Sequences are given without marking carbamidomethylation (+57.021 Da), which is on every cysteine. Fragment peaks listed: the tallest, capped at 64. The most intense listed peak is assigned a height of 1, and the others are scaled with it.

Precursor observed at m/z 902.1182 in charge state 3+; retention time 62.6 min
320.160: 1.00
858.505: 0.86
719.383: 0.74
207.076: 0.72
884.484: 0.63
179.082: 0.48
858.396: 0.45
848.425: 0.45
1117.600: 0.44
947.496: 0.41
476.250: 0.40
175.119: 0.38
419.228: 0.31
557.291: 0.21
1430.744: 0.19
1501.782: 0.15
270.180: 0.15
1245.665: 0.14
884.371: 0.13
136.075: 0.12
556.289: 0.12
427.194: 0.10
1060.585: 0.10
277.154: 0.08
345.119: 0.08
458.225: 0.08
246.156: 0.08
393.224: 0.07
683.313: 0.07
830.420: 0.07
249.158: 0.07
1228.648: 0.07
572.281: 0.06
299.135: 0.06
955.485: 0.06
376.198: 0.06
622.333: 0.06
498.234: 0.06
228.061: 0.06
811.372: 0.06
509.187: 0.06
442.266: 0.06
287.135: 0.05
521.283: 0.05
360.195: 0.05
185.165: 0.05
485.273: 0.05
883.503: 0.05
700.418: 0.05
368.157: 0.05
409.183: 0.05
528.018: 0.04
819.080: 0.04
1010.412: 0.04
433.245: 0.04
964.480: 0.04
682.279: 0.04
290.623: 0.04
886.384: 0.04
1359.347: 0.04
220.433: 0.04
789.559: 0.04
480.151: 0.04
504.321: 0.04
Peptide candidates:
#1 (carb)-YLVGVSDPNSQAGQQGLVEPTQFAR: 0.99
Elemental formula: C117H182N34O40
Calculated mass: 2703.3253 Da
Backbone bonds with an ion: 18 of 24
Organism: Homo sapiens
Marked peaks: 136.075 = imm(Y), 175.119 = y1, 179.082 = a1, 207.076 = b1, 246.156 = y2, 270.180 = LVG internal, 287.135 = SQA internal, 299.135 = PNS internal, 320.160 = b2, 360.195 = y6^2+, 376.198 = y3-NH3, 393.224 = y3, 419.228 = b3, 427.194 = PNSQ internal, 476.250 = b4, 498.234 = PNSQA internal, 521.283 = y4, 622.333 = y5, 719.383 = y6, 830.420 = y7-H2O, 848.425 = y7, 947.496 = y8, 955.485 = y18-H2O^2+, 964.480 = y18^2+, 1060.585 = y9, 1117.600 = y10, 1245.665 = y11, 1430.744 = y13, 1501.782 = y14

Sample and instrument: The sample material stems from Homo sapiens. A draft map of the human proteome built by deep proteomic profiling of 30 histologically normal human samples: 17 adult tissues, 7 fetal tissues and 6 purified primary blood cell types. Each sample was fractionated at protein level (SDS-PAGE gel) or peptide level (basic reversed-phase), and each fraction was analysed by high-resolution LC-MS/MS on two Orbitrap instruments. Sample details: clinical group: histologically normal; time: adult; material: monocytes; extract: basic reversed-phase peptide fractionation; method: basic reversed-phase fractionation, LTQ Orbitrap Elite; fraction: 27. The fragments were produced by HCD.